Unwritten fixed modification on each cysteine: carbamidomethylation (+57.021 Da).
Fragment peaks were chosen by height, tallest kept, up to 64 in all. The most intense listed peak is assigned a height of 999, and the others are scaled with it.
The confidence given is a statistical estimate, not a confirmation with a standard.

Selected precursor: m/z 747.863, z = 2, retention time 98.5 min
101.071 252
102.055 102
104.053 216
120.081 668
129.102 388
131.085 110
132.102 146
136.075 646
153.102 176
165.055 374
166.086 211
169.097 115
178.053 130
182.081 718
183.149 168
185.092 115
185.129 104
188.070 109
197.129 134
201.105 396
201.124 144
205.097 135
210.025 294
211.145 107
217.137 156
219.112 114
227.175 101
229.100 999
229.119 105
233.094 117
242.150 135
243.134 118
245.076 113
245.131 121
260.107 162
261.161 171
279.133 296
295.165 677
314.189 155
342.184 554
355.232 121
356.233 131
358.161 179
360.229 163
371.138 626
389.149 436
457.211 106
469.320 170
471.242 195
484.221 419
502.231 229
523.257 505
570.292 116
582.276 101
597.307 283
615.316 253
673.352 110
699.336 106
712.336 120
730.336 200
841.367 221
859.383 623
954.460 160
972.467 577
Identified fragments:
mz,ion
229.100,PM internal
182.081,y1
295.165,y2
136.075,imm(Y)
371.138,b3-H2O
859.383,b7
972.467,b8
342.184,LPM internal
523.257,y4
389.149,b3
484.221,b4-H2O
201.105,PM-CO internal
597.307,b5-H2O
615.316,b5
101.071,imm(Q)
502.231,b4
841.367,b7-H2O
104.053,imm(M)
730.336,b6
471.242,LLDE internal
358.161,LDE internal
183.149,LP-CO internal
260.107,MQ internal
954.460,b8-H2O
217.137,MI-CO internal
201.124,LD-CO internal
242.150,QL internal
245.131,MI internal
355.232,QLL internal
712.336,b6-H2O
243.134,EL internal
233.094,a2
245.076,DE internal
211.145,LP internal
229.119,LD internal
102.055,a1
227.175,LL internal
ID: EMQLLDELPMIY (almost certain, 99%)
Monoisotopic mass: 1493.7146 Da
Cleavages seen: 8 of 11
Protein: Alkaline ceramidase 3 (ACER3, Q9NUN7)
Taxon: Homo sapiens

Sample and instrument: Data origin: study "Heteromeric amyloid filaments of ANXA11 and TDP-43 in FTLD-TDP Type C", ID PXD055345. Source species: Homo sapiens. The protein sample was treated with chymotrypsin for digestion. Fragment spectra were generated by HCD and measured on Q Exactive Plus.